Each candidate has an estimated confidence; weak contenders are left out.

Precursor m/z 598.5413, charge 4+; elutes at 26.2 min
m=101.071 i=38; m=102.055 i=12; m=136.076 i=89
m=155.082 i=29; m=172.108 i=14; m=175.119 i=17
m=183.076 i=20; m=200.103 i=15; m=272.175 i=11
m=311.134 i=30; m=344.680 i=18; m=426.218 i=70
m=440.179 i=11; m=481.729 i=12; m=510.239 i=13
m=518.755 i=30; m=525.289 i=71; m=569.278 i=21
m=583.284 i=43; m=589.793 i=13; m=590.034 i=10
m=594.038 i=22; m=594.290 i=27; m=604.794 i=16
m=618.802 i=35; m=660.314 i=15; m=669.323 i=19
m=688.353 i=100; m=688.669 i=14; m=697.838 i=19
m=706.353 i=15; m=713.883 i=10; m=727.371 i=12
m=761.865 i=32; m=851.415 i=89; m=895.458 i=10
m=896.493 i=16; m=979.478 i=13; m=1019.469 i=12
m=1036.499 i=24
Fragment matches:
ion	m/z
a1	101.071
immonium E	102.055
immonium Y	136.076
a2	172.108
y1	175.119
b2-NH3	183.076
b2	200.103
b3-NH3	311.134
y5^2	344.680
y3	426.218
b4-NH3	440.179
y7-NH3^2	481.729
b5-H2O	510.239
y8^2	518.755
y4	525.289
y9^2	569.278
b11-H2O^2	583.284
prec-H2O^4	594.038
prec-NH3^4	594.290
y10^2	604.794
b12-H2O^2	618.802
y11-H2O^2	660.314
y11^2	669.323
y5	688.353
y18^3	688.669
b14-H2O^2	697.838
b15-H2O^2	761.865
y6	851.415
y7	979.478
y8-NH3	1019.469
y8	1036.499
Best match: QAQEAVREAAEATGQYYVNHR
Certainty: 0.99
Modified residues: none | Elemental formula: C101H155N33O35 | Monoisotopic mass: 2390.1363 Da | Explained intensity: 88% | Backbone bonds with an ion: 12 of 20 | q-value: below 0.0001 | Source protein: Small ribosomal subunit protein uS2 (rpsB, B2UPX6) | Location: 75-95 | Protein's organism: Akkermansia muciniphila | Order taken from the database: Q1-A2, E4-A10, N19-H20

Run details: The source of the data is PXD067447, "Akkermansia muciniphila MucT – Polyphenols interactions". Source species: Akkermansia muciniphila ATCC BAA-835. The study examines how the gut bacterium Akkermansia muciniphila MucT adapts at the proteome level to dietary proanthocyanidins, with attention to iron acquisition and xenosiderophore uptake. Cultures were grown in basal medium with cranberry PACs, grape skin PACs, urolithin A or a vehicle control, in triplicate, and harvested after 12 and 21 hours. Conditions of this sample: strain: MucT (ATCC BAA-835); material: cells; medium: basal medium; treatment: vehicle control; time: 21 h. The proteins were cleaved with trypsin. Measured on Orbitrap Exploris 480 (HCD).